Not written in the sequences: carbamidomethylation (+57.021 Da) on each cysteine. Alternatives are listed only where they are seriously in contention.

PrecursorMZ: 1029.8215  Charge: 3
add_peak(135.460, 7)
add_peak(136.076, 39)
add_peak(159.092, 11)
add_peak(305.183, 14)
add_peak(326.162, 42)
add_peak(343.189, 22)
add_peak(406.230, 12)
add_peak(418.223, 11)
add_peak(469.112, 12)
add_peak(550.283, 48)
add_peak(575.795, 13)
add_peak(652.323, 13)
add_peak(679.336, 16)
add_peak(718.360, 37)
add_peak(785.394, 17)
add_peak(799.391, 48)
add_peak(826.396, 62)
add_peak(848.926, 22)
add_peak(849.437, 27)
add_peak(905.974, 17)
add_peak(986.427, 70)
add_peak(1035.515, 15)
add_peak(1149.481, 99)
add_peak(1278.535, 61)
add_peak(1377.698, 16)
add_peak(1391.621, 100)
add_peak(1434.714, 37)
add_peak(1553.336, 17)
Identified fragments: Imm-Y at 136.076; Imm-W at 159.092; y3 at 305.183; b2-NH3 at 326.162; b2 at 343.189; y4 at 406.230; y6 at 550.283; b5 at 652.323; b15++ at 799.391; y8 at 826.396; b16++ at 848.926; y9 at 986.427; y10 at 1149.481; y11 at 1278.535; b13 at 1377.698; y12 at 1391.621; b14 at 1434.714
Top candidate: WRPPDQIGAAGLDGYVLEYCFEGSTSAK - very strong, 99%
PTMs: only the fixed ones | Molecular formula: C138H203N35O44S | Calculated monoisotopic mass: 3086.4444 Da | Cleavages seen: 13 of 27 | Protein match: Myosin binding protein C, slow-type (Mybpc1, F6RQD1) | Position in protein: 365-392 | Precursor neutral mass: 3086.443 Da

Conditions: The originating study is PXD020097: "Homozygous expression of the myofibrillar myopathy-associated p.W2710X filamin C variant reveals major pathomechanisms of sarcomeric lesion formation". The origin of the sample is Mus musculus. The sample: material: soleus muscle fiber sarcoplasm, laser-microdissected; extract: tryptic digest. enzyme=trypsin. What were the spectra measured on? Q Exactive.